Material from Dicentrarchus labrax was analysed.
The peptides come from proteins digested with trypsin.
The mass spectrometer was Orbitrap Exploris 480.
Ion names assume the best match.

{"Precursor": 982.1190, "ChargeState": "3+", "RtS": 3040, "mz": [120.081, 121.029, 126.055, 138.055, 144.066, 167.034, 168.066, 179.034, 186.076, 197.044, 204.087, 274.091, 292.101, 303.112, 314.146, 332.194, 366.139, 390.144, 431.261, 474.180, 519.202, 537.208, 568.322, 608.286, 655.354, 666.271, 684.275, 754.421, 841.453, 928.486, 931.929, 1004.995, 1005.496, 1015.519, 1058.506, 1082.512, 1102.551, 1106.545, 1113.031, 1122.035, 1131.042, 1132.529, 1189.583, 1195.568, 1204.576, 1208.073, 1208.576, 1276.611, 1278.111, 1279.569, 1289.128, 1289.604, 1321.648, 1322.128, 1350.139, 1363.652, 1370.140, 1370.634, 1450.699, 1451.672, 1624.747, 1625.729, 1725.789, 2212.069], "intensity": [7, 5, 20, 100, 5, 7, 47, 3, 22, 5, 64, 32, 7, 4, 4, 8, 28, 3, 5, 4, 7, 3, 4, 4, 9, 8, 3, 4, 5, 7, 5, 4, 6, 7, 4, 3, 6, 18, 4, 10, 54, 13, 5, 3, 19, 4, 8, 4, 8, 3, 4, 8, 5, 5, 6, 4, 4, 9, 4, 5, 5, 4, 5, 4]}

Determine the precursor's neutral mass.
It is 2943.335 Da, since (m/z − 1.00728) × 3 gives that value.

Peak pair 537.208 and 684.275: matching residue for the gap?
Gap of 147.067 observed, consistent with residue mass 147.068 for phenylalanine (F).

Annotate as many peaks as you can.
120.081 [F immonium]; 303.112 [b_4+]; 332.194 [y_4+]; 390.144 [b_5+]; 431.261 [y_5+]; 519.202 [b_6-H2O+]; 537.208 [b_6+]; 568.322 [y_6+]; 655.354 [y_7+]; 666.271 [b_7-H2O+]; 684.275 [b_7+]; 754.421 [y_8+]; 841.453 [y_9+]; 928.486 [y_10+]; 931.929 [y_20++]; 1015.519 [y_11+]; 1082.512 [b_11+]; 1102.551 [y_12+]; 1122.035 [y_24-H2O++]; 1131.042 [y_24++]; 1189.583 [y_13+]; 1195.568 [y_25-H2O++]; 1204.576 [y_25++]; 1276.611 [y_14+]; 1278.111 [y_26++]; 1350.139 [y_28++]; 1363.652 [y_15+]; 1450.699 [y_16+]; 1624.747 [y_18+]; 1725.789 [y_19+]

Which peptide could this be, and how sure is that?
#1 GGMGSFFPSLTHTSSSSSSSSSSVSHVGGAK (99%)